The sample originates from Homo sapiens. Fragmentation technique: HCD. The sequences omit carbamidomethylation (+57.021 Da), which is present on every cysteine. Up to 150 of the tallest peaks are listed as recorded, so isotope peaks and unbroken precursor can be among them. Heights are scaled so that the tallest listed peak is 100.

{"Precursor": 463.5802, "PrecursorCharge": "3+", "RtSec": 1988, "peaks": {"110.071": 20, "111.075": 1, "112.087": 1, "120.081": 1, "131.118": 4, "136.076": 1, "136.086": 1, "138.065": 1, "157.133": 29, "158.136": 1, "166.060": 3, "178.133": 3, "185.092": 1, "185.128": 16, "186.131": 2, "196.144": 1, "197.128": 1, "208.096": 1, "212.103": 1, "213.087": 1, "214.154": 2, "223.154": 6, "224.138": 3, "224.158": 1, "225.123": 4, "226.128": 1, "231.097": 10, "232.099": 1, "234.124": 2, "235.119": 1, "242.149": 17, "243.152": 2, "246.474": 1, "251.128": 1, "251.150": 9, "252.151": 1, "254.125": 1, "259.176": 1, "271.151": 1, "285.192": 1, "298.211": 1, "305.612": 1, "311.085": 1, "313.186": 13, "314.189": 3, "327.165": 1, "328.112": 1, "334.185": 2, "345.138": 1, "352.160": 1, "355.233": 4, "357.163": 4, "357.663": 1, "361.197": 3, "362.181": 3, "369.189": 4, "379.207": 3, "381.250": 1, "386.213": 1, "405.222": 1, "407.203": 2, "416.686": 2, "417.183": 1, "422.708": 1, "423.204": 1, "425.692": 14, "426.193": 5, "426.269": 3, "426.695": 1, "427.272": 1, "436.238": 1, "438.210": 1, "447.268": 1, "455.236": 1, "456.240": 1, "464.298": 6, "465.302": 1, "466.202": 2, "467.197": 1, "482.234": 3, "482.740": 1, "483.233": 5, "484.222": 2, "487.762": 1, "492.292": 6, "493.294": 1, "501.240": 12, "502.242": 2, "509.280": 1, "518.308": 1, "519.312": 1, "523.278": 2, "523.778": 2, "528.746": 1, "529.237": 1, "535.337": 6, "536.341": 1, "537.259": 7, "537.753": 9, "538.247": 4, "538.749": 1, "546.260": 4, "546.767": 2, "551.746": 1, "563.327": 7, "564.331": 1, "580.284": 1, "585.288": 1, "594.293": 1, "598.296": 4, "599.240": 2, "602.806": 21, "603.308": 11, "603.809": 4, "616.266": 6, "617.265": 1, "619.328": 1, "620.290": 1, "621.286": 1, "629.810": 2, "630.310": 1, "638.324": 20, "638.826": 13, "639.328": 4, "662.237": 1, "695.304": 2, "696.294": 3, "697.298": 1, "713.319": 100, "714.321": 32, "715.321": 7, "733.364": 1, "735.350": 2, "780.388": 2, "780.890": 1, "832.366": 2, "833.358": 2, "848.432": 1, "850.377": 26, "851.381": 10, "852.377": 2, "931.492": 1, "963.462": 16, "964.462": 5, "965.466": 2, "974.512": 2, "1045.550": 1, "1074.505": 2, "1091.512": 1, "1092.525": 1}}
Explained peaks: 110.071 [imm(H)]; 111.075 [imm(H) 13C]; 112.087 [imm(R-NH3)]; 157.133 [a2]; 158.136 [a2 13C]; 185.128 [b2]; 186.131 [b2 13C]; 212.103 [NP internal]; 213.087 [y2-H2O]; 214.154 [LQ-CO internal]; 223.154 [LH-CO internal]; 224.158 [LH-CO internal 13C]; 231.097 [y2]; 232.099 [y2 13C]; 235.119 [HP internal]; 242.149 [LQ internal]; 243.152 [LQ internal 13C]; 251.150 [LH internal]; 252.151 [LH internal 13C]; 271.151 [RN internal]; 298.211 [b3]; 313.186 [ALQ internal]; 314.189 [ALQ internal 13C]; 328.112 [y3-NH3]; 345.138 [y3]; 355.233 [LQL internal]; 357.163 [y6++]; 357.663 [y6++ 13C]; 369.189 [PDR internal]; 379.207 [QLH internal]; 416.686 [y7-H2O++]; 425.692 [y7++]; 426.193 [y7++ 13C]; 426.269 [b4]; 426.695 [y7++ 13C2]; 427.272 [b4 13C]; 436.238 [b8-NH3++]; 482.234 [y8++]; 482.740 [y8++ 13C]; 483.233 [y4-H2O]; 492.292 [LQLH internal]; 493.294 [LQLH internal 13C]; 501.240 [y4]; 502.242 [y4 13C]; 537.259 [y9-H2O++]; 537.753 [y9-NH3++]; 546.260 [y9++]; 546.767 [y9++ 13C]; 580.284 [PDRNP internal]; 594.293 [y10-NH3++]; 599.240 [y5-NH3]; 602.806 [y10++]; 603.308 [y10++ 13C]; 603.809 [y10++ 13C2]; 616.266 [y5]; 617.265 [y5 13C]; 629.810 [y11-NH3++]; 630.310 [y11-NH3++ 13C]; 638.324 [y11++]; 638.826 [y11++ 13C]; 639.328 [y11++ 13C2]; 695.304 [y6-H2O]; 696.294 [y6-NH3]; 697.298 [y6-NH3 13C]; 713.319 [y6]; 714.321 [y6 13C]; 715.321 [y6 13C2]; 832.366 [y7-H2O]; 833.358 [y7-NH3]; 850.377 [y7]; 851.381 [y7 13C]; 852.377 [y7 13C2]; 963.462 [y8]; 964.462 [y8 13C]; 965.466 [y8 13C2]; 1091.512 [y9]; 1092.525 [y9 13C]
Call: LALQLHPDRNPD
Match confidence: 99%
Other contenders: none
Theoretical neutral mass: 1387.7208 Da; Share of listed intensity explained: 84%; Protein match: DnaJ homolog subfamily B member 11 (DNAJB11, Q9UBS4)